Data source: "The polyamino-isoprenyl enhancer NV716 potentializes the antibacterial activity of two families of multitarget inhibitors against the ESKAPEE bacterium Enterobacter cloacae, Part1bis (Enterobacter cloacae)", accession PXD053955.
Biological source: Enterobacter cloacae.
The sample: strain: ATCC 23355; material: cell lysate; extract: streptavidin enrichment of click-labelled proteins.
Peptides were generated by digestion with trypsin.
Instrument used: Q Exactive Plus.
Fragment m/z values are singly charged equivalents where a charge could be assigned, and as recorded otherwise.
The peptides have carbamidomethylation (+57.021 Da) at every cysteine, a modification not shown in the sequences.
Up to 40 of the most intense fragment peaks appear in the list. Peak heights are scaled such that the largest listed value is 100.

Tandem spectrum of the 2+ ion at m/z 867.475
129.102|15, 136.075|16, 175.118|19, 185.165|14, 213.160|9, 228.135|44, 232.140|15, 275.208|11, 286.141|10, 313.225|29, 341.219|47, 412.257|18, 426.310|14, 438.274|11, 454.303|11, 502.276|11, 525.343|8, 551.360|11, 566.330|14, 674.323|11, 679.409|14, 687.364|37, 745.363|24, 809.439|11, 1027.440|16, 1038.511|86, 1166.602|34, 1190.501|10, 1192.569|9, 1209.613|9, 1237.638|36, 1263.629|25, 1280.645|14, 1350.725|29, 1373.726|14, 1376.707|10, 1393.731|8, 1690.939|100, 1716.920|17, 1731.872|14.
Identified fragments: 275.21 -> y2 +KK, 438.27 -> y3 +Y, 551.36 -> y4 +L, 809.44 -> y6 +EE, 1038.51 -> y9 +GGD, 1209.61 -> y10 +K(carb), 1280.65 -> y11 +A, 1393.73 -> y12 +L, 228.14 -> b3 +GGL, 341.22 -> b4 +I, 454.30 -> b5 +L, 525.34 -> b6 +A, 129.10 -> y1-H2O, 1263.63 -> y11-NH3, 1376.71 -> y12-NH3, 679.41 -> b7-NH3, 313.23 -> a4, 426.31 -> a5, 136.08 -> imm. Y
ID: GGLILAK(carb)GGDEELYKK (0.90)
Mods: carbamylation on K7 | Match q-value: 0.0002 | Precursor neutral mass: 1732.935 Da | Residues whose order the peaks leave open: G1-L3, G8-D10